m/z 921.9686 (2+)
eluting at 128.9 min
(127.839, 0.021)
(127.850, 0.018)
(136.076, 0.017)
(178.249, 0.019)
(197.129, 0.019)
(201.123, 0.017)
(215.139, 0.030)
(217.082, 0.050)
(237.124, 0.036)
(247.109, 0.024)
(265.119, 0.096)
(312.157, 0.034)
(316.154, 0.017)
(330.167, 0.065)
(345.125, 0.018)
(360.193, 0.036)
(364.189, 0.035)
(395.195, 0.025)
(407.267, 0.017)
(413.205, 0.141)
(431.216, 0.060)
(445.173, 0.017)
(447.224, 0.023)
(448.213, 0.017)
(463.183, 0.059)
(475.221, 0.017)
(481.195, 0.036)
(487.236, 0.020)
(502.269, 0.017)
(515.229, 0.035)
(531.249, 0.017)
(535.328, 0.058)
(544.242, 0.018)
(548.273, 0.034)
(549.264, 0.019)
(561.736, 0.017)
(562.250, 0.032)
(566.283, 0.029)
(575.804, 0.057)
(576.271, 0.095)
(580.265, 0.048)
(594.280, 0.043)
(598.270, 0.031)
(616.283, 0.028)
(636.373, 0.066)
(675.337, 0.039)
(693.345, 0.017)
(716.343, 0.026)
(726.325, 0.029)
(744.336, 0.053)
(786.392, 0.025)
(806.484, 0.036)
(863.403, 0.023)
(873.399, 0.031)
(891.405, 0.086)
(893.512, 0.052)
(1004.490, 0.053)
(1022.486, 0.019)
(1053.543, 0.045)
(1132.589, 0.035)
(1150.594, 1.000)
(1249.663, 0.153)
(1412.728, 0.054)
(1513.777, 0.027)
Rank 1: TDITYVPC(+57.02)SGLTGAFIK
Confidence in the match: 99%
Mods: carbamidomethylation on C8
Molecular formula: C83H131N19O26S
Calculated monoisotopic mass: 1841.9233 Da
Intensity explained: 73%
Cleavages seen: 11 of 16
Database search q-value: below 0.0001
Protein's organism: Caenorhabditis elegans
Measured neutral mass: 1841.923 Da
Fragment matches:
1150.594	y11
1249.663	y12
413.205	b4-18
265.119	internal-TY
576.271	b5-18
636.373	y6
330.167	b3
431.216	b4
535.328	y5
575.804	y11^2
1412.728	y13
893.512	y9
217.082	b2
1053.543	y10
594.280	b5
675.337	b6-18
237.124	internal-TY-28
360.193	internal-YVP
806.484	y8
1132.589	y11-18
364.189	internal-TYV
515.229	internal-PC(+57.02)SGL
312.157	b3-18
215.139	internal-IT
566.283	a5
1513.777	y14
247.109	internal-TY-18
197.129	internal-VP
345.125	internal-PC(+57.02)S
693.345	b6
136.076	immonium Y
407.267	y3

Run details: This sample is of Caenorhabditis elegans origin. Experimental condition: material: whole body; genotype: wild type; treatment: Escherichia coli OP50 (control); time: 12 h post L4 (young adult); medium: peptone-free medium plates. The peptides result from digestion with trypsin. Instrument: Orbitrap Fusion Lumos; fragmentation: HCD.